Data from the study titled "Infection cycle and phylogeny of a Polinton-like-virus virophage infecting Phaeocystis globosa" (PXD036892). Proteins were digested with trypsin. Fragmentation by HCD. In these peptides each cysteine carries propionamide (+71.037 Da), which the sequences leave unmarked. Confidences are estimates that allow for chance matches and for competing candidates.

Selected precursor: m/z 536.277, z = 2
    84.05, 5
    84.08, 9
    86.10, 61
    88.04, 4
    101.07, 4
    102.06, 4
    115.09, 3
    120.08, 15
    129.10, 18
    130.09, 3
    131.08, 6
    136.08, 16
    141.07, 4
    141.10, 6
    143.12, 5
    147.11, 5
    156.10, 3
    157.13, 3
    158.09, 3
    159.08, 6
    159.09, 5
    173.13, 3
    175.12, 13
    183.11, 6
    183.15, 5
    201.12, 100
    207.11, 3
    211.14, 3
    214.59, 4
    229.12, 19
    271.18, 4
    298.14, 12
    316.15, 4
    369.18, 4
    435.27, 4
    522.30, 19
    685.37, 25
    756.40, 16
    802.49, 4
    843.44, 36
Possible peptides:
1. DLSAYSFLR - almost certain
Mods: none; Elemental formula: C49H74N12O15; Calculated monoisotopic mass: 1070.5397 Da; Matched intensity: 79%; Neutral mass: 1070.539 Da; Order not fixed by the main ion series: D1-L2, F7-L8
What each peak is:
    84.05, 5 = none
    84.08, 9 = none
    86.10, 61 = L/I immonium
    88.04, 4 = a1
    101.07, 4 = none
    102.06, 4 = none
    115.09, 3 = none
    120.08, 15 = F immonium
    129.10, 18 = none
    130.09, 3 = none
    131.08, 6 = int SA-CO
    136.08, 16 = Y immonium
    141.07, 4 = int SA-H2O
    141.10, 6 = none
    143.12, 5 = none
    147.11, 5 = none
    156.10, 3 = none
    157.13, 3 = none
    158.09, 3 = y1-NH3
    159.08, 6 = int SA
    159.09, 5 = none
    173.13, 3 = none
    175.12, 13 = y1
    183.11, 6 = none
    183.15, 5 = none
    201.12, 100 = a2
    207.11, 3 = none
    211.14, 3 = none
    214.59, 4 = none
    229.12, 19 = b2
    271.18, 4 = y2-NH3
    298.14, 12 = b3-H2O
    316.15, 4 = b3
    369.18, 4 = b4-H2O
    435.27, 4 = y3
    522.30, 19 = y4
    685.37, 25 = y5
    756.40, 16 = y6
    802.49, 4 = none
    843.44, 36 = y7